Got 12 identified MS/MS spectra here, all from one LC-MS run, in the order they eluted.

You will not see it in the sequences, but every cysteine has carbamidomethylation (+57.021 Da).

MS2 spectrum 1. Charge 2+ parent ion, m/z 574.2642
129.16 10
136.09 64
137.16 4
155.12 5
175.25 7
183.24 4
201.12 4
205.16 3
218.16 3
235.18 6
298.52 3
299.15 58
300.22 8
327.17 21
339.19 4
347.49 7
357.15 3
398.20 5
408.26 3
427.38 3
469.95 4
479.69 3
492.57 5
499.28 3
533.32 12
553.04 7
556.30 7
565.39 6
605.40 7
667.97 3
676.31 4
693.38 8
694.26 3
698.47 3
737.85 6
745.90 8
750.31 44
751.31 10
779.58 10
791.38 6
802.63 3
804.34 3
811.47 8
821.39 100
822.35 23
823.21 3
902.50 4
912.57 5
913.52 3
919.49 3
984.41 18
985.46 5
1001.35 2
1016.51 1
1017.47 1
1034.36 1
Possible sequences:
1. YYAGCGTSLR | very strong, 99%
What each peak is:
175.25: y1
299.15: a2
327.17: b2
357.15: y3-H2O
398.20: b3
533.32: y5
565.39: parent-H2O++
676.31: y6-NH3
693.38: y6
694.26: y6 13C
750.31: y7
751.31: y7 13C
804.34: y8-NH3
821.39: y8
822.35: y8 13C
984.41: y9
985.46: y9 13C

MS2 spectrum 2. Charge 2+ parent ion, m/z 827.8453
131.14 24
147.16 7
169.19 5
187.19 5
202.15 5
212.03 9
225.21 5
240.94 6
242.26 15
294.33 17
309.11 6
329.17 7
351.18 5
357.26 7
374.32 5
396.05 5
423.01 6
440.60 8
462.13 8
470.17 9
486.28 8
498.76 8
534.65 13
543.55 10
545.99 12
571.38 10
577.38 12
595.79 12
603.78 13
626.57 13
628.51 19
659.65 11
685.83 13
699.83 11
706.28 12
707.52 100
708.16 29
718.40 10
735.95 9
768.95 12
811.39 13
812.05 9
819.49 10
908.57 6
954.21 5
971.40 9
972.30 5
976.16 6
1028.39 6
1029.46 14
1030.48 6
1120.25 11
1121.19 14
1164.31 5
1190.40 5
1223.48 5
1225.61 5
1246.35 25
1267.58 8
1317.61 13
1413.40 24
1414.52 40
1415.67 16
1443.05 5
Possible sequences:
1. LQPAGCGCADSEDFK | very strong, 99%
What each peak is:
147.16: y1
225.21: b2-NH3
242.26: b2
294.33: y2
486.28: y8++
707.52: y13++
811.39: y7
971.40: y8
972.30: y8 13C
1028.39: y9
1246.35: b12
1413.40: y13

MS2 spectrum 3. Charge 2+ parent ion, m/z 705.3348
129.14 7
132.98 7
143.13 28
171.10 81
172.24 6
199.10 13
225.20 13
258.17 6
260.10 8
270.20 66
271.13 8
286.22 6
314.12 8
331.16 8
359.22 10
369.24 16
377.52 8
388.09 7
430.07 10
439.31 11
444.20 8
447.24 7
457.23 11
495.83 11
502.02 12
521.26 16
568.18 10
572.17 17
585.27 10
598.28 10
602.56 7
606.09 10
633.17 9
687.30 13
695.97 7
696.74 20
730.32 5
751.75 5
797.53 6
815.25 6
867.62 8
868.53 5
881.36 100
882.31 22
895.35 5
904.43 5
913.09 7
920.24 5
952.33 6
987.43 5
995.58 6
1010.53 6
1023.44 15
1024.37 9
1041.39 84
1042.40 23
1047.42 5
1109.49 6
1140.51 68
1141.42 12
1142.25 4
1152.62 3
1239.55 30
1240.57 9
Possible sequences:
1. AVVVCPTDEEYK | very strong, 99%
What each peak is:
129.14: y1-H2O
143.13: a2
171.10: b2
270.20: b3
369.24: b4
439.31: y3
521.26: y8++
568.18: y4
881.36: y7
882.31: y7 13C
1023.44: y8-H2O
1041.39: y8
1042.40: y8 13C
1140.51: y9
1141.42: y9 13C
1239.55: y10
1240.57: y10 13C

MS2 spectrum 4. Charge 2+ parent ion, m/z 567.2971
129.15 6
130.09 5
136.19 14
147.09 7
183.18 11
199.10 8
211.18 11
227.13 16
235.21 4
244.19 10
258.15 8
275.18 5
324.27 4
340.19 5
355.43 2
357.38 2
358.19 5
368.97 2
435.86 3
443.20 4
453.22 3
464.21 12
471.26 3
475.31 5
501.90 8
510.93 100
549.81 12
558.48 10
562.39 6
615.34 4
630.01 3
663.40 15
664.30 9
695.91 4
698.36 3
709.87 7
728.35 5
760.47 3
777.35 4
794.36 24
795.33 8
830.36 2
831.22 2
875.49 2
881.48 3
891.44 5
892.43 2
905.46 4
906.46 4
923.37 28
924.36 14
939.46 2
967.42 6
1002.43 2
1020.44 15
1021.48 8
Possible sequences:
1. LPEMTSSIQK | very strong, 99%
What each peak is:
129.15: y1-H2O
147.09: y1
183.18: a2
211.18: b2
258.15: y2-NH3
275.18: y2
340.19: b3
443.20: a4
453.22: b4-H2O
471.26: b4
475.31: y4
510.93: y9++
558.48: parent-H2O++
562.39: y5
663.40: y6
664.30: y6 13C
728.35: b7-H2O
777.35: y7-NH3
794.36: y7
795.33: y7 13C
905.46: y8-H2O
906.46: y8-NH3
923.37: y8
924.36: y8 13C
1002.43: y9-H2O
1020.44: y9
1021.48: y9 13C

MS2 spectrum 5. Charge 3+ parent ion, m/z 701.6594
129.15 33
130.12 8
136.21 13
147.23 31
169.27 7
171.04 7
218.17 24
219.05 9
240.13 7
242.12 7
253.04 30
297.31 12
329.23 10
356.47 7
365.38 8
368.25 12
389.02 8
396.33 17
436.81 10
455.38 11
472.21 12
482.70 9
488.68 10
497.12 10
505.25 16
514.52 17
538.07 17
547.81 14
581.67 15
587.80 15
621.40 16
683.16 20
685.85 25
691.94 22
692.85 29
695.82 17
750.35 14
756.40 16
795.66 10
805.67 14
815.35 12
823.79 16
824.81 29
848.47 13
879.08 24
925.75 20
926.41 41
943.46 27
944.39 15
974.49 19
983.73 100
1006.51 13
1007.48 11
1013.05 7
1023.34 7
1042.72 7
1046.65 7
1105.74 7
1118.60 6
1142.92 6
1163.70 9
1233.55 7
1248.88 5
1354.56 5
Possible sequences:
1. HDSDLLREQFEEEQEAK | very strong, 99%
What each peak is:
129.15: y1-H2O
147.23: y1
171.04: b3++
218.17: y2
253.04: b2
329.23: y3-H2O
505.25: y8++
547.81: b9++
621.40: b10++
685.85: b11++
695.82: parent-H2O+++
750.35: b12++
815.35: b13++
824.81: y13++
879.08: b14++
926.41: y15++
943.46: b15++
974.49: y16-H2O++
983.73: y16++

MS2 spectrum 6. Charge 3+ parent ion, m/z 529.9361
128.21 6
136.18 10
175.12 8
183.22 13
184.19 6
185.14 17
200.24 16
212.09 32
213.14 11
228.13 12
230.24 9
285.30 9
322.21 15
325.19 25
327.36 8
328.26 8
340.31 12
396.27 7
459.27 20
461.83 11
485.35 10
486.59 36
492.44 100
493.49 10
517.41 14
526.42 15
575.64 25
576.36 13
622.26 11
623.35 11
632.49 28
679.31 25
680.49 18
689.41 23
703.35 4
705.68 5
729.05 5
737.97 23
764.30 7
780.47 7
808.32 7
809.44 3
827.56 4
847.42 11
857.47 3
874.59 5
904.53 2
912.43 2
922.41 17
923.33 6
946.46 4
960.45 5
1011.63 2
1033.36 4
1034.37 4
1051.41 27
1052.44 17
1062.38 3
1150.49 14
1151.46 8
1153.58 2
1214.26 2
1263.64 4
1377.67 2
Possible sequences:
1. IPNLVENEGYHFR | very strong, 99%
What each peak is:
136.18: imm. Y
175.12: y1
183.22: a2
230.24: y3++
322.21: y2
325.19: b3
340.31: y5++
459.27: y3
461.83: y7++
486.59: y12-H2O+++ or y12-NH3+++
492.44: y12+++
517.41: y8-H2O++
526.42: y8++
575.64: y9++
622.26: y4
632.49: y10++
679.31: y5
689.41: y11++
729.05: y12-H2O++
737.97: y12++
780.47: b7
808.32: y6
809.44: y6 13C
922.41: y7
923.33: y7 13C
1033.36: y8-H2O
1034.37: y8-NH3
1051.41: y8
1052.44: y8 13C
1150.49: y9
1151.46: y9 13C
1263.64: y10
1377.67: y11

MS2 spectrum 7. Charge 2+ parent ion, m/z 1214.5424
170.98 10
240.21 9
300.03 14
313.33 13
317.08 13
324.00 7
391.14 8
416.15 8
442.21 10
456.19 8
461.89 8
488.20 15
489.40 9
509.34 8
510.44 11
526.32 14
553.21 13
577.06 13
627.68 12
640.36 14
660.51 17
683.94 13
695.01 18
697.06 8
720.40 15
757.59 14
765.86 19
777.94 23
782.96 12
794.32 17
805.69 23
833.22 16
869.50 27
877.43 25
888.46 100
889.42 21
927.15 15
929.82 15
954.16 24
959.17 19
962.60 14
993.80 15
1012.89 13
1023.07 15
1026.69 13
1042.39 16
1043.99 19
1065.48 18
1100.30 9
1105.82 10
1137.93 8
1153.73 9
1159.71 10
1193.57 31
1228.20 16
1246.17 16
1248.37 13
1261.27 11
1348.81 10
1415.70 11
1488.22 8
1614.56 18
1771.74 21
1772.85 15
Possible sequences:
1. VAAVNAMGTGEFSEGSMETAPSER | strong, 90%
What each peak is:
170.98: b2
313.33: a4
391.14: y3
488.20: y4
509.34: b6-NH3
526.32: b6
640.36: b7-NH3
660.51: y6
1193.57: y11
1771.74: y17
1772.85: y17 13C

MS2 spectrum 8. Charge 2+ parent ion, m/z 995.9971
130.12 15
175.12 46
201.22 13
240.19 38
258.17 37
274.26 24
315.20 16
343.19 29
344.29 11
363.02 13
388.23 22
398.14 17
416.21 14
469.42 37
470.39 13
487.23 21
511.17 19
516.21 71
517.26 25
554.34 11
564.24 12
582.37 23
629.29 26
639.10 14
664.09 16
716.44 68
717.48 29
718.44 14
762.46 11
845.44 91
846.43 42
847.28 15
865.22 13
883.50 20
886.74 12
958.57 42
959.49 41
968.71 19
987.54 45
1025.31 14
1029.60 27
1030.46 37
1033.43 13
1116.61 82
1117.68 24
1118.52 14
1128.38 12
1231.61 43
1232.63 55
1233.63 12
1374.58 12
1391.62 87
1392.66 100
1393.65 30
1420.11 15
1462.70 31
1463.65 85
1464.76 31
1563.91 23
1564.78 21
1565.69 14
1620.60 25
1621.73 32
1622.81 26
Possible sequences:
1. ISGLGTACDSALESIQNVR | very strong, 99%
What each peak is:
175.12: y1
201.22: b2
240.19: b3-H2O
258.17: b3
274.26: y2
343.19: a4
388.23: y3
511.17: b6-H2O
516.21: y4
517.26: y4 13C
582.37: b7-H2O
629.29: y5
716.44: y6
717.48: y6 13C
845.44: y7
846.43: y7 13C
958.57: y8
1029.60: y9
1033.43: b11
1116.61: y10
1117.68: y10 13C
1231.61: y11
1374.58: y12-NH3
1391.62: y12
1462.70: y13

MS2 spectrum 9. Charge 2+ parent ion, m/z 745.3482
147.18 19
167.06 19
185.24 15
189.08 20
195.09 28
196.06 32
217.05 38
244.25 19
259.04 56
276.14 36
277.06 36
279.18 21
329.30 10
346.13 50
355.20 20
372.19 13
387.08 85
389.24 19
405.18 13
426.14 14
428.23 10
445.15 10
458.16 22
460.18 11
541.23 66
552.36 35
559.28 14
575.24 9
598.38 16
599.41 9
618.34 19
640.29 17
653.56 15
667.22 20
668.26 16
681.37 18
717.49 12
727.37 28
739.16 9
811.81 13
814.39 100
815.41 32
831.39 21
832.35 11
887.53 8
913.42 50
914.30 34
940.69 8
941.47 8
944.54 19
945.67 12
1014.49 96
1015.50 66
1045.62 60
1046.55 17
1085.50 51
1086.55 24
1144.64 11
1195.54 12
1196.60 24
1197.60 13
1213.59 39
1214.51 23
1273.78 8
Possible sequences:
1. EM[Oxidation]QATVFDYLEK | very strong, 99%
What each peak is:
147.18: y1
259.04: b2-H2O
276.14: y2
277.06: b2
372.19: y3-NH3
387.08: b3-H2O
389.24: y3
405.18: b3
458.16: b4-H2O
552.36: y4
559.28: b5-H2O
667.22: y5
814.39: y6
815.41: y6 13C
913.42: y7
914.30: y7 13C
1014.49: y8
1015.50: y8 13C
1085.50: y9
1086.55: y9 13C
1195.54: y10-H2O
1196.60: y10-NH3 or b10-H2O
1213.59: y10

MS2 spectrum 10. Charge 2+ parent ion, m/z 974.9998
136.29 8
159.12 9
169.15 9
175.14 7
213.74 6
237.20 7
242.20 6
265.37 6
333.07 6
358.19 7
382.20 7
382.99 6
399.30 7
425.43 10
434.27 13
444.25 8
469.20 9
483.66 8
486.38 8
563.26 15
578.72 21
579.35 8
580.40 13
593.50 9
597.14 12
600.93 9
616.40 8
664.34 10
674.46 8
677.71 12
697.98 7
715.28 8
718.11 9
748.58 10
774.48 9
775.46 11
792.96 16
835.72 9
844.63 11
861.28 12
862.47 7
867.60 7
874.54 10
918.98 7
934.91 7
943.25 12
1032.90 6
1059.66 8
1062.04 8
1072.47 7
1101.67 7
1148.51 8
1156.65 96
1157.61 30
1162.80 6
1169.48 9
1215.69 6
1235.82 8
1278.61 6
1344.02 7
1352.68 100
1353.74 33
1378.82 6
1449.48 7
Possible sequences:
1. YTFGQPVPGQVLVEVCR | very strong, 99%
What each peak is:
175.14: y1
237.20: a2
434.27: y3
469.20: b4
563.26: y4
578.72: y10++
597.14: b5
775.46: y6
874.54: y7
1059.66: y9
1156.65: y10
1157.61: y10 13C
1352.68: y12
1353.74: y12 13C

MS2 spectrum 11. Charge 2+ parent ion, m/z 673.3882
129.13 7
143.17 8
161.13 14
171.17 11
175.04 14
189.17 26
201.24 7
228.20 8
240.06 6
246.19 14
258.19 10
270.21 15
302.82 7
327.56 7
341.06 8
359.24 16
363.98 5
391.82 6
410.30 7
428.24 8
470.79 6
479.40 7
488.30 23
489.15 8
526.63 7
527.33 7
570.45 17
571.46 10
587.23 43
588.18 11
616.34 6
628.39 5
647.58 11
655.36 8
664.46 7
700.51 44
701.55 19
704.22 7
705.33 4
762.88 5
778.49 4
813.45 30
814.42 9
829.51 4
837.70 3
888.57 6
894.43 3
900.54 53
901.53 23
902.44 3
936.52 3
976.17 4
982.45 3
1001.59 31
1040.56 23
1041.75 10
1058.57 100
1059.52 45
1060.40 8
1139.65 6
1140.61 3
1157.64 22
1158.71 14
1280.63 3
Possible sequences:
1. STVGTSLLVELAR | very strong, 99%
What each peak is:
161.13: a2
175.04: y1
189.17: b2
228.20: y2-H2O
246.19: y2
270.21: b3-H2O
359.24: y3
428.24: b5-H2O
488.30: y4
489.15: y4 13C
570.45: y11-H2O++ or y5-NH3
587.23: y5
588.18: y5 13C
628.39: b7-H2O
664.46: parent-H2O++
700.51: y6
701.55: y6 13C
813.45: y7
814.42: y7 13C
900.54: y8
901.53: y8 13C
1001.59: y9
1040.56: y10-H2O
1041.75: y10-H2O 13C
1058.57: y10
1059.52: y10 13C
1139.65: y11-H2O
1157.64: y11
1158.71: y11 13C

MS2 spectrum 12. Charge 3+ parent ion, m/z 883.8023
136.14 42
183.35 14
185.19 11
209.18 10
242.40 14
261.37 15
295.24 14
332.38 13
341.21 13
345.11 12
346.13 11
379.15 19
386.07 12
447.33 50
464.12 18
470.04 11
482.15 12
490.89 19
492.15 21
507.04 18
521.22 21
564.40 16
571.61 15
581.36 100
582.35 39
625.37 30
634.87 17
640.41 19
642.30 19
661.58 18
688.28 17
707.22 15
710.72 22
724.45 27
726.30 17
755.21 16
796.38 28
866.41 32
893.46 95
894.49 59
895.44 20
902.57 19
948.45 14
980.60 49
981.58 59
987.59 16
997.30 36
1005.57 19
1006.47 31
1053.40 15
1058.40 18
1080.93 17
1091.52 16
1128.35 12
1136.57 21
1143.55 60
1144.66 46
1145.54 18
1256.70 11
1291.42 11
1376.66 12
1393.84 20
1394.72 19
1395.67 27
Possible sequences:
1. SGAYLFLPDKEATIYSPSQPPVIR | strong, 90%
What each peak is:
136.14: imm. Y
379.15: b4
447.33: y8++
490.89: y9++
492.15: b5
581.36: y5
582.35: y5 13C
688.28: b13-H2O++
796.38: y7
893.46: y8
894.49: y8 13C
980.60: y9
1006.47: y18++
1136.57: y20++
1143.55: y10
1144.66: y10 13C
1256.70: y11
1376.66: b13-NH3

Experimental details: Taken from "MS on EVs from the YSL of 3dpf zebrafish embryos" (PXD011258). This sample is of Danio rerio origin. Sample details: material: extracellular vesicles. Enzyme: trypsin. MS instrument: LTQ Orbitrap | fragmentation: HCD. Low-resolution MS/MS; allow 0.5 m/z on fragment masses.